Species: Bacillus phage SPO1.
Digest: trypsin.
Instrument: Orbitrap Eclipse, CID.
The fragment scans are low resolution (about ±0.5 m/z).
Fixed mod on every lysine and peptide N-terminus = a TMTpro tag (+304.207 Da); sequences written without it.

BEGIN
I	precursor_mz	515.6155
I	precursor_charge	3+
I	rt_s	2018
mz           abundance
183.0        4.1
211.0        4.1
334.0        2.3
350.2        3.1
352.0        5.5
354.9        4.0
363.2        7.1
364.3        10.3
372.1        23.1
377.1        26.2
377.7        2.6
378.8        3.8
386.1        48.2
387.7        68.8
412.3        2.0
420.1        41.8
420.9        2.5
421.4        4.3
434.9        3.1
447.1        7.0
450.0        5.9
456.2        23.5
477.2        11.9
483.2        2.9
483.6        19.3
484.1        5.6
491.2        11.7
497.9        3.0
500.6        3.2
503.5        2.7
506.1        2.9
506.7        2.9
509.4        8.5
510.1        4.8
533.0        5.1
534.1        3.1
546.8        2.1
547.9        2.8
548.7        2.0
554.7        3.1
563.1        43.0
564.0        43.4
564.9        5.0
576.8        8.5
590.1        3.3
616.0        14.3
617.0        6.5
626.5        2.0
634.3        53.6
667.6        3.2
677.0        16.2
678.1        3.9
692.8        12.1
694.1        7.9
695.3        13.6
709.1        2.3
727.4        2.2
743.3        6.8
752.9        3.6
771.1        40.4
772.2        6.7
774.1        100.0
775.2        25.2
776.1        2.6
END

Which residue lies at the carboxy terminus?
That is arginine (R).

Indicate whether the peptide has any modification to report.
The answer is no.

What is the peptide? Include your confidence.
- DITHPINSSTR 99%

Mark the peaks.
  386.1 b4++
  387.7 y7++
  420.1 b1
  450.0 y4
  456.2 y8++
  491.2 b6++
  506.7 y9++
  509.4 p-H2O+++
  533.0 b2
  563.1 y10++
  564.0 y5
  564.9 y5 M+1
  616.0 b3-H2O
  617.0 b3-H2O M+1
  634.3 b3
  771.1 b4
  772.2 b4 M+1
  774.1 y7
  775.2 y7 M+1